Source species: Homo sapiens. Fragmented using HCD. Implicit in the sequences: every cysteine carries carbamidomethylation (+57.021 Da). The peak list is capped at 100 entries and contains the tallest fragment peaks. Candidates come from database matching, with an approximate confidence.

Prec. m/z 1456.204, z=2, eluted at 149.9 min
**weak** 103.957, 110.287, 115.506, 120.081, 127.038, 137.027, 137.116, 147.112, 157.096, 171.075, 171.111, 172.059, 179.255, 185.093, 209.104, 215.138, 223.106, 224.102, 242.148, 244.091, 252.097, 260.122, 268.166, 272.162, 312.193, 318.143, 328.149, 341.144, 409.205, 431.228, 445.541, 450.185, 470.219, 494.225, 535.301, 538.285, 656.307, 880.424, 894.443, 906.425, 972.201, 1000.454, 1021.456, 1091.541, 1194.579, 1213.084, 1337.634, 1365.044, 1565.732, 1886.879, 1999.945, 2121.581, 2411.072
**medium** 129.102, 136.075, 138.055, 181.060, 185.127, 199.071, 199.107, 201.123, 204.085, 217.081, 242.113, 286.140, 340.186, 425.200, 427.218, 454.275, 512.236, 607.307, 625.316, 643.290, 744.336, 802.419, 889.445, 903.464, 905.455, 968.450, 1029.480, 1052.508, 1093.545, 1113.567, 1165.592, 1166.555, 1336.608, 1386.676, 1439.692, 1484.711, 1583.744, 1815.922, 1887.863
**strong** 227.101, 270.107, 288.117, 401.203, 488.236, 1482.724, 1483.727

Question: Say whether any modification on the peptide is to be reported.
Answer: Yes, report acetylation on the N-terminus.

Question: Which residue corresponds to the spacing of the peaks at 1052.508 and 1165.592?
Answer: The two peaks differ by 113.084; this matches leucine or isoleucine (L/I), residue mass 113.084.

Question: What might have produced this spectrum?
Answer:
  [Acetyl]-SSAISPTPEISSETPGYIYSSNFHAVK, secure, 99%

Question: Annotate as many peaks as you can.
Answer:
  288.117 b3
  270.107 b3-H2O
  227.101 int(PE)
  1483.727 y13 M+1
  1482.724 y13
  401.203 b4
  488.236 b5
  1052.508 y9
  199.107 int(PT)
  889.445 y8
  340.186 int(PEI)
  201.123 int(IS)
  425.200 int(PTPE)
  199.071 b2-H2O
  802.419 y7
  1583.744 b16
  427.218 int(PEIS)
  1165.592 y10
  286.140 int(SPT)
  136.075 imm Y
  129.102 y1-H2O
  454.275 y4
  625.316 int(PTPEIS)
  185.127 int(AI)
  217.081 b2
  643.290 int(PEISSE)
  1886.879 y17
  1999.945 y18
  1565.732 b16-H2O
  120.081 imm F
  209.104 int(HA)
  470.219 b5-H2O
  328.149 int(TPE)
  157.096 int(SP-CO)
  260.122 a3
  171.111 int(AV)
  185.093 int(SP)
  318.143 int(PGY)
  431.228 int(PGYI)
  538.285 int(PTPEI)
  147.112 y1

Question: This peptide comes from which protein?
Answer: Sorbin and SH3 domain-containing protein 1 (SORBS1, Q9BX66), residues 636 to 662.

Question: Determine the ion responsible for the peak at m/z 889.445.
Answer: It is y8 at m/z 889.445: the last 8 residues (SSNFHAVK), charge 1+.

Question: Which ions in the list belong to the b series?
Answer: b2, b3, b4, b5 and b16.